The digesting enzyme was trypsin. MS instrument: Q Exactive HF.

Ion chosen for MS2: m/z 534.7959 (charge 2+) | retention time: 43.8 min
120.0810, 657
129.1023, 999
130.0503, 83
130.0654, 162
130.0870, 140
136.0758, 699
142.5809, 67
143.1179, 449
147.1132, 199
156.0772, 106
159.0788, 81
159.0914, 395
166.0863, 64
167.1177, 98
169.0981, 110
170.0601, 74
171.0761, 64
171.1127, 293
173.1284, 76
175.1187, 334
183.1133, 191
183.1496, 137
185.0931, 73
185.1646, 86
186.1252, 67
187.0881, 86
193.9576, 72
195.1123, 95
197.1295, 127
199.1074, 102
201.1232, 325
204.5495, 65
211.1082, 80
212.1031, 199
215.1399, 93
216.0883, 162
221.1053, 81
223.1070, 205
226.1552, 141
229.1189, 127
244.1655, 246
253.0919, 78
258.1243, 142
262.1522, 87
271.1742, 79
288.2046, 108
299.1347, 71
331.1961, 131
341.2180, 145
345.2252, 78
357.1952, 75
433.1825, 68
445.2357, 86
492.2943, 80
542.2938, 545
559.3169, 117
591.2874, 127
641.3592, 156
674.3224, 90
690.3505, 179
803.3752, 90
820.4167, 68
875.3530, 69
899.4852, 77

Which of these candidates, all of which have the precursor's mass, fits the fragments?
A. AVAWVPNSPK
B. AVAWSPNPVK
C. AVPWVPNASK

A, namely AVAWVPNSPK. Count the b and y ions that match: 7 for A, 3 for B and 2 for C.

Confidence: 99%
Peaks accounted for:
- 129.1023: y1-H2O
- 130.0870: y1-NH3
- 143.1179: a2
- 147.1132: y1
- 159.0914: imm(W)
- 171.1127: b2
- 226.1552: y2-H2O
- 244.1655: y2
- 299.1347: internal PNS
- 331.1961: y3
- 445.2357: y4
- 542.2938: y5
- 641.3592: y6